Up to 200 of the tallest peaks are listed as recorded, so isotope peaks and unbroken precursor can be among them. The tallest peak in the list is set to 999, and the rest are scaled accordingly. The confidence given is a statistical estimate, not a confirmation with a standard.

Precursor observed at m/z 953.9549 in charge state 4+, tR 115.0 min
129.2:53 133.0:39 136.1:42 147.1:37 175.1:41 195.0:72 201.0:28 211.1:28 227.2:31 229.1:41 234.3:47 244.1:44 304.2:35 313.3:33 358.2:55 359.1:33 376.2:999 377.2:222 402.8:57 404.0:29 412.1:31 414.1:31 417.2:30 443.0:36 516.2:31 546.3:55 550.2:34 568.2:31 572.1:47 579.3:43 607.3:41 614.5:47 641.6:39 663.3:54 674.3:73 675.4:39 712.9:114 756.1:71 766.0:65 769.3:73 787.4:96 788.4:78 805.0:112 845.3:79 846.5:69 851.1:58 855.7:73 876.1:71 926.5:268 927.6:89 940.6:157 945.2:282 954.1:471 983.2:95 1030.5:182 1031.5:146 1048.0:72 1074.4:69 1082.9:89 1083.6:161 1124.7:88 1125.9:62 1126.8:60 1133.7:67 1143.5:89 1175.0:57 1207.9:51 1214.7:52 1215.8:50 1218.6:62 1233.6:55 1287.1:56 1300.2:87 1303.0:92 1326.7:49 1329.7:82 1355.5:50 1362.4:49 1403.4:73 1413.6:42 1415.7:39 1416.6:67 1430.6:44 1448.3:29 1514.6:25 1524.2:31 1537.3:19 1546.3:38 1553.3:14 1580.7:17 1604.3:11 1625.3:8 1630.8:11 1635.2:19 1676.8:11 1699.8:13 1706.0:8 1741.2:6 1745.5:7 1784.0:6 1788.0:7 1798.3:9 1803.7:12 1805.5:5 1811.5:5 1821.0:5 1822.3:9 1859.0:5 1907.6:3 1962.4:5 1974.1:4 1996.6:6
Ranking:
* SFNNHRPMDPEVIAQDIEATMNSALNELQELER with an M+1 precursor	50%
* SFNNHRPMDPEVIAQ(+0.98)DIEATMNSALNELQELER	25%
* SFNNHRPMDPEVIAQDIEATMN(+0.98)SALNELQELER	10%
* none of these	15%
Observed mass: 3811.790 Da (M+1 peak)
What each peak is (best match):
* 175.1 = y1 +R
* 304.2 = y2 +E
* 417.2 = y3 +L
* 546.3 = y4 +E
* 674.3 = y5 +Q
* 787.4 = y6 +L
* 1030.5 = y8 +NE
* 1143.5 = y9 +L
* 1214.7 = y10 +A
* 1415.7 = y12 +NS
* 550.2 = b9 2+
* 663.3 = b11 2+ +PE
* 712.9 = b12 2+ +V
* 805.0 = b14 2+ +IA
* 926.5 = b16 2+ +QD
* 983.2 = b17 2+ +I
* 1082.9 = b19 2+ +EA
* 1133.7 = b20 2+ +T
* 1124.7 = b20-H2O 2+
* 376.2 = y9-NH3 3+ or y9-H2O 3+
* 675.4 = y5 isotope
* 1031.5 = y8 isotope
* 1215.8 = y10 isotope

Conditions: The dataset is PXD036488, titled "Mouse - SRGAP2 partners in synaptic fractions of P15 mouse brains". Sample source (organism): Mus musculus. Digest: trypsin. Precursors were fragmented using HCD; instrument: Orbitrap Fusion. The fragment scans are low resolution (about ±0.5 m/z).